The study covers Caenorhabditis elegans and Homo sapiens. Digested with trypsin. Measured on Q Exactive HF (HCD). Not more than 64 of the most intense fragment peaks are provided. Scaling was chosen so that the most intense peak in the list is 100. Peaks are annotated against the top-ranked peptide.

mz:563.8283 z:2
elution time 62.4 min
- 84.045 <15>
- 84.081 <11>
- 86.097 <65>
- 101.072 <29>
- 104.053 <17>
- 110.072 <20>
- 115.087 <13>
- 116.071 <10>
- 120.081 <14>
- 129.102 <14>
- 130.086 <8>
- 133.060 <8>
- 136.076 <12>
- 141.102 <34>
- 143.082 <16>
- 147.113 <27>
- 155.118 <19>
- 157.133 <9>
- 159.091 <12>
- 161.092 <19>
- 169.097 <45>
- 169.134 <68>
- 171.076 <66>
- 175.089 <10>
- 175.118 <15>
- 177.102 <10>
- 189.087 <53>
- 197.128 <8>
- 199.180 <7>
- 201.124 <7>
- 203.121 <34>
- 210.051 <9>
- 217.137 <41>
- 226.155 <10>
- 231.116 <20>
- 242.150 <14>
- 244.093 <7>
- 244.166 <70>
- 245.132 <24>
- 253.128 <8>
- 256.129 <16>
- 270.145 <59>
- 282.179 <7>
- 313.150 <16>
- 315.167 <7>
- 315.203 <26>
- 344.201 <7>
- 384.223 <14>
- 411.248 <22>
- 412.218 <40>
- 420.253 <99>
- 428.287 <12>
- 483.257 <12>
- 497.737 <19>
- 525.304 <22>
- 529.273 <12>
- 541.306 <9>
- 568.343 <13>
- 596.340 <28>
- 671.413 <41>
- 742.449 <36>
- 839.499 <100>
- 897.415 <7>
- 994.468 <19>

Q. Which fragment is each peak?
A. 147.113 y1; 244.166 y2; 315.203 y3; 428.287 y4; 671.413 y7; 742.449 y8; 839.499 y9; 420.253 y9(2+); 189.087 b2; 129.102 y1-H2O; 130.086 y1-NH3; 226.155 y2-H2O; 411.248 y9-H2O(2+); 171.076 b2-H2O; 270.145 b3-H2O; 161.092 a2; 141.102 PA-CO internal; 169.097 PA internal; 169.134 VP-CO internal; 197.128 VP internal; 201.124 TV internal; 256.129 PAS internal; 313.150 PASG internal; 315.167 ASGV internal; 412.218 PASGV internal; 525.304 PASGVI internal; 84.081 Imm-K-NH3; 86.097 Imm-L/I

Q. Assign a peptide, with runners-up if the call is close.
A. STVPASGVIAPK, probability 99%

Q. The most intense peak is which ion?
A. For m/z 839.499, the assignment is y9: the last 9 residues (PASGVIAPK), charge 1+.

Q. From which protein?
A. Nuclear Pore complex Protein (npp-9, Q86G90, Caenorhabditis elegans), residues 168 to 179.

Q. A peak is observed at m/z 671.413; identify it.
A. m/z 671.413: y7, the last 7 residues (SGVIAPK), charge 1+.

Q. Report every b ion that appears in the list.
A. b2.